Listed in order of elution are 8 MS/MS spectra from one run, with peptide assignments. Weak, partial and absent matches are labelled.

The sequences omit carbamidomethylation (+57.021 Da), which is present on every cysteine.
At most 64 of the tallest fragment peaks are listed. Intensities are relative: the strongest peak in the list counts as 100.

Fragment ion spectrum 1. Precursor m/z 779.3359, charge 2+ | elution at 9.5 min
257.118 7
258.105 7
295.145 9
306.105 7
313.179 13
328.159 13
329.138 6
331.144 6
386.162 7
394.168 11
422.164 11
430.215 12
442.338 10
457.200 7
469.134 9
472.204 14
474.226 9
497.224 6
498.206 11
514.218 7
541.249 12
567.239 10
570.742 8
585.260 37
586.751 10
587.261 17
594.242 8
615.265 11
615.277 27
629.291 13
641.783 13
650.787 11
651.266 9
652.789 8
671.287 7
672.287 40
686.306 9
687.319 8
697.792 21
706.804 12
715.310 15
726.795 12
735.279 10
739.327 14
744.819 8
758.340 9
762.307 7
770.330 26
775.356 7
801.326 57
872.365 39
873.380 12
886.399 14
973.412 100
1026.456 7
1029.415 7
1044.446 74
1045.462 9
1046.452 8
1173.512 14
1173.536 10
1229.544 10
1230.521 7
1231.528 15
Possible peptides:
1. AGEAGQATAEAECHR (prob. 99%)
Mass error: -4.2 ppm
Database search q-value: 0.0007
Species: Homo sapiens
Peak labels:
mz,ion
258.105,b3
295.145,y2-NH3
328.159,internal-AGQA
329.138,b4
386.162,b5
472.204,y3
514.218,b6
567.239,b7-H2O
585.260,b7
586.751,y10++
615.265,y11++
641.783,y12-H2O++
650.787,y12++
672.287,y5
686.306,b8
706.804,y13-NH3++
715.310,y13++
739.327,b9-H2O
770.330,p-H2O++
801.326,y6
872.365,y7
886.399,b10
973.412,y8
1026.456,y9-H2O
1044.446,y9
1229.544,y11

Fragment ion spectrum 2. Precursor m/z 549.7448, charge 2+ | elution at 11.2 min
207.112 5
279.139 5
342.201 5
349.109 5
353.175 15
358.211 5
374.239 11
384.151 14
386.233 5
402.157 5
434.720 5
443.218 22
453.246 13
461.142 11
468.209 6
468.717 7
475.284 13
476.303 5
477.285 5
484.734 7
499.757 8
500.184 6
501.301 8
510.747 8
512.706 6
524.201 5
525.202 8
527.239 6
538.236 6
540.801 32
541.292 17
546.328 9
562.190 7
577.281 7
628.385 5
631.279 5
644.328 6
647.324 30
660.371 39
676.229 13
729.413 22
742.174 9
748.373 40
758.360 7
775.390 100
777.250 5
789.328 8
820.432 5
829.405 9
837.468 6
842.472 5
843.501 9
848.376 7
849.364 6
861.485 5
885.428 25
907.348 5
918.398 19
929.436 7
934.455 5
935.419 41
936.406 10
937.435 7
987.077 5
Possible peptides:
1. YCN[Deamidated]NATNLK (prob. 85%)
2. YCNN[Deamidated]ATNLK (prob. 15%)
Mass error: -5.6 ppm
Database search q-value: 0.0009
Species: Homo sapiens
Peak labels, assuming the first:
mz,ion
374.239,y3
402.157,internal-N[Deamidated]NAT
461.142,internal-CN[Deamidated]NA
468.209,y8++
475.284,y4
546.328,y5
660.371,y6
758.360,y7-NH3
775.390,y7
918.398,y8-NH3
935.419,y8

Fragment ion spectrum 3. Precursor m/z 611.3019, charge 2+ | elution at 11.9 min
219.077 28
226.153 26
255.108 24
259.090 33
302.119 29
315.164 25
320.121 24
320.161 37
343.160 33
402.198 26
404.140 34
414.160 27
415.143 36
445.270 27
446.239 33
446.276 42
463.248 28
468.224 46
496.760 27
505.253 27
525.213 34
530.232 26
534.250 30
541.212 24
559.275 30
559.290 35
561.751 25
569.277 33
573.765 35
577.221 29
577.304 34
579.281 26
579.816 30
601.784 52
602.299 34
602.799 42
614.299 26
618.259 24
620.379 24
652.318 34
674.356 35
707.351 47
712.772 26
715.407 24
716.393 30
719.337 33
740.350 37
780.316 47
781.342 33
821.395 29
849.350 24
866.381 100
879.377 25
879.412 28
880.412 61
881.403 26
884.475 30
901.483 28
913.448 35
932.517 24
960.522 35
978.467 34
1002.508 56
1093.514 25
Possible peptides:
1. KNICWGTQSK (prob. 30%)
Peak labels:
mz,ion
343.160,b5-NH3++
463.248,y4
602.299,p-H2O++
602.799,p-NH3++
849.350,y7-NH3
866.381,y7
1093.514,y9

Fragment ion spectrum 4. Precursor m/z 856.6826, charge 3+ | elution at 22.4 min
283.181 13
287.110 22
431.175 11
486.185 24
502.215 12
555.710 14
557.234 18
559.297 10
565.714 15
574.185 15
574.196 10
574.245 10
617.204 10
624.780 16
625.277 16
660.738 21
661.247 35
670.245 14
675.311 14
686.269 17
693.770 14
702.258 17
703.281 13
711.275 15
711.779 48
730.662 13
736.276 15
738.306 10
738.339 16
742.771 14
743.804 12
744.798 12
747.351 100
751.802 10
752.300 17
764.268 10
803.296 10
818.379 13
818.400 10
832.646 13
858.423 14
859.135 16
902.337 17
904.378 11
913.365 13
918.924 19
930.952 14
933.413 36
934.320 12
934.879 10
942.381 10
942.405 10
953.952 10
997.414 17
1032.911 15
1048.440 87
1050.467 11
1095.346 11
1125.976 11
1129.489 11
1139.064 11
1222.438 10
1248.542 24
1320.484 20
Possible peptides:
1. NDAGQAECSCQVTVDDAPASEN[Deamidated]TK (prob. 80%)
Peak labels:
mz,ion
431.175,internal-TVDD
486.185,b5
557.234,b6
574.245,y11++
624.780,y12++
625.277,y12++ isotope
686.269,b7
738.339,y14++
747.351,y7
818.379,y8
933.413,y9
997.414,y18-H2O++
1032.911,y19-H2O++
1048.440,y10
1125.976,y21-NH3++
1129.489,y11-H2O
1248.542,y12
1320.484,b12

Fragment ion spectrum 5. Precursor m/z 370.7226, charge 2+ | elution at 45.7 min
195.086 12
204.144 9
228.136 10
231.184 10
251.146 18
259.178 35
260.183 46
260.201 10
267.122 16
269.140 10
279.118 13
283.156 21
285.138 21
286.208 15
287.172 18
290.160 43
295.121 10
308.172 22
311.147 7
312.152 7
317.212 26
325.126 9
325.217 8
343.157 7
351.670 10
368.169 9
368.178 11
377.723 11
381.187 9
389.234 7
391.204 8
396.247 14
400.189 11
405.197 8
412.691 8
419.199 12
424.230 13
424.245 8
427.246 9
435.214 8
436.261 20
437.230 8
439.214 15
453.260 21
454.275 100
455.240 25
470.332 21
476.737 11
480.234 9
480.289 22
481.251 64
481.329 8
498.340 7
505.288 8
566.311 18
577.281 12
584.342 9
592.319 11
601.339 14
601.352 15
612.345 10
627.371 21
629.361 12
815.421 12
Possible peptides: not identified

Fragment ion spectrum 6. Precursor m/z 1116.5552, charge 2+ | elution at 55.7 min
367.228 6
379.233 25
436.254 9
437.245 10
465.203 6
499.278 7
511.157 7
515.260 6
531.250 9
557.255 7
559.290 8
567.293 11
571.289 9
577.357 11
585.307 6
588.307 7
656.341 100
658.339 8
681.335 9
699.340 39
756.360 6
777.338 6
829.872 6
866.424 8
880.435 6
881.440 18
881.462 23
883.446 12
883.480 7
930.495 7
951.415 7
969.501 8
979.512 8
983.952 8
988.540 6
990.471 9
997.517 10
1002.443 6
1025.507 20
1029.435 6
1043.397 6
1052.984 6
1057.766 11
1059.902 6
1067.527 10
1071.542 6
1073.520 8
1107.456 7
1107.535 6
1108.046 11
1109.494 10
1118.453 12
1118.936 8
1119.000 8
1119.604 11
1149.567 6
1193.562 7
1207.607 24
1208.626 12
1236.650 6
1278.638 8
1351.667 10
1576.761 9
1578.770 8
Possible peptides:
1. GAAAAATGQPGTAPAGTPGAPPLAGMA (prob. 90%)
Mass error: -2.1 ppm
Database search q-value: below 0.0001
Species: Homo sapiens
Peak labels:
mz,ion
379.233,internal-APPL
436.254,internal-PPLAG
559.290,y6
567.293,internal-PPLAGM
571.289,b8
656.341,y7
681.335,b9-H2O
699.340,b9
881.462,y10
1025.507,b13
1107.535,p-H2O++
1108.046,p-NH3++
1207.607,y14
1278.638,y15
1351.667,b17
1576.761,b20

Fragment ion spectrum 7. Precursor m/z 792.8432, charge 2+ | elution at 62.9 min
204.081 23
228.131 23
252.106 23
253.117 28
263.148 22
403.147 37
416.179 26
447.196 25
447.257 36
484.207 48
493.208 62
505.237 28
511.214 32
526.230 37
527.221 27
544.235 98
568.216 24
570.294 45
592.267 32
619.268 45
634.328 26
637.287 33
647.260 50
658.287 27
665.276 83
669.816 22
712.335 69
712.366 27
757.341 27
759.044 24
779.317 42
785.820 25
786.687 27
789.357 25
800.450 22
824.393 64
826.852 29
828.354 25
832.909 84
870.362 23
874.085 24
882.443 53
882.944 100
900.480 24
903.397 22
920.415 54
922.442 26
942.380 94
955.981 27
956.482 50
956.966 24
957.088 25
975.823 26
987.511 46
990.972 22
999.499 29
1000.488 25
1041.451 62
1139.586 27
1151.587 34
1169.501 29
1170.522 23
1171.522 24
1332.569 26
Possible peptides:
1. YSEEGVYNVQYSF (prob. 99%)
Mass error: -3.9 ppm
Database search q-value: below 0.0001
Species: Homo sapiens
Peak labels:
mz,ion
253.117,y2
403.147,internal-SEEG
416.179,y3
505.237,internal-YNVQ
526.230,y4-H2O
527.221,y4-NH3
544.235,y4
647.260,b6-H2O
665.276,b6
757.341,y6
828.354,b7
903.397,y7-NH3
920.415,y7
942.380,b8
1041.451,b9
1169.501,b10
1332.569,b11

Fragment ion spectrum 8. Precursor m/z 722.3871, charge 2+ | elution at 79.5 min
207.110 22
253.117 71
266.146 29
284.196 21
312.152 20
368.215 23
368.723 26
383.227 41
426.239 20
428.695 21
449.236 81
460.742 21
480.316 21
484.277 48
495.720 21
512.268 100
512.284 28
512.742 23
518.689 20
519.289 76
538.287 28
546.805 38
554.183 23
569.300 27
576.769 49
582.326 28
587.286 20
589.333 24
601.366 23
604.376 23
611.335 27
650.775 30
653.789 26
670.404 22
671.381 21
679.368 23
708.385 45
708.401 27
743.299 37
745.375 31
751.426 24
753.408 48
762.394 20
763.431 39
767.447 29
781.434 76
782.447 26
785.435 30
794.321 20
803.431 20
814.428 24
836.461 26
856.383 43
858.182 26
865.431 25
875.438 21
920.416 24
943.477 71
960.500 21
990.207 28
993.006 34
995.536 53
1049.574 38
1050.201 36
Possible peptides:
1. EIIQPTVVDPVSF (prob. 75%)
Peak labels:
mz,ion
253.117,y2
449.236,y4
484.277,b4
762.394,y7
763.431,b7-H2O
781.434,b7
960.500,y9
995.536,b9

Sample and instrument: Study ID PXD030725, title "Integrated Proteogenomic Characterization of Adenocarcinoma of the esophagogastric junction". This one is from Homo sapiens. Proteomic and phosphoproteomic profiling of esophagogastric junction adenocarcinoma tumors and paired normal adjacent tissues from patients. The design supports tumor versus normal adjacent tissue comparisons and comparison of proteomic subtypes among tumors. Recorded for this sample: material: esophagogastric junction tissue. Proteins were proteolysed with trypsin. For these measurements the instrument was autoflex.